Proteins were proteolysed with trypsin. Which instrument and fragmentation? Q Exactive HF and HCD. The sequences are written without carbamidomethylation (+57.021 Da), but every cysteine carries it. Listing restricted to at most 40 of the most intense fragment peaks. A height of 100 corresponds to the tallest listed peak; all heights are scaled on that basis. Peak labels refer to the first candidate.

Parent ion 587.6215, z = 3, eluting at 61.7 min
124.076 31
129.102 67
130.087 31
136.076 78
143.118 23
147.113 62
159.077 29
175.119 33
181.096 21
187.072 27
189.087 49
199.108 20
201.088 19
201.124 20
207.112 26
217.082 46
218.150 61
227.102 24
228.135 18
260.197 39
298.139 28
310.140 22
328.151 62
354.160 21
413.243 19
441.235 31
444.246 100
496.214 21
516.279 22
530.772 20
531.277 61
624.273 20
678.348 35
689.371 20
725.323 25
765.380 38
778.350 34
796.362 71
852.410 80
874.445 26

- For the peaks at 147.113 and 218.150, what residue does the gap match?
  A residue mass of 71.037, that of alanine (A), matches the observed gap of 71.037.

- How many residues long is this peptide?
  Residue count: 17.

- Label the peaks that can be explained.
  - 129.102: y1-H2O
- 130.087: y1-NH3
- 147.113: y1
- 189.087: a2
- 199.108: PE-CO internal
- 201.088: EA internal
- 201.124: y2-NH3
- 217.082: b2
- 218.150: y2
- 227.102: PE internal
- 298.139: PEA internal
- 354.160: b7-H2O++
- 444.246: y4
- 496.214: b5
- 531.277: y5
- 624.273: b6
- 678.348: y6
- 725.323: b7
- 765.380: y7
- 778.350: b8-H2O
- 796.362: b8
- 852.410: y8

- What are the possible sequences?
  SEAAHQTAISSFSPEAK, probability 99%

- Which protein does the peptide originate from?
  SXP/RAL-2 family protein Ani s 5-like cation-binding domain-containing protein (srlf-34, Q23683, Caenorhabditis elegans), residues 86 to 102.

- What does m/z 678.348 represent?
  Assignment for m/z 678.348: y6, i.e. the last 6 residues (FSPEAK), charge 1+.

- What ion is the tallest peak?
  That peak, m/z 444.246, is y4: the last 4 residues (PEAK), charge 1+.